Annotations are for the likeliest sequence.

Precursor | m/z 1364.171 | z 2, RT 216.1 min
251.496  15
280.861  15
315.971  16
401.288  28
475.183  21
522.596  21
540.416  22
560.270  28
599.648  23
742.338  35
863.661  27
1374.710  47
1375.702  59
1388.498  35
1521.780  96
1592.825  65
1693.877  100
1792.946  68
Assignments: 401.288 (y3 +LLR); 1374.710 (y13); 1521.780 (y14 +F); 1592.825 (y15 +A); 1693.877 (y16 +T); 1792.946 (y17 +V); 475.183 (int PFDD); 1375.702 (y13 13C)
Suggested sequence: VM(+15.99)TPFDDLVTAFSGVTLSEANDLLR (90%)
Formula: C120H191N29O41S
Bond coverage: 6 of 24
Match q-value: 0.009
Stretches of unproven order: V1-L8, S13-D22, L23-R25

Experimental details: The sample was prepared from Schistosoma mansoni. The sample: material: male head; time: adult, 45 days after mouse infection; sex: male. Proteins were subjected to digestion with trypsin.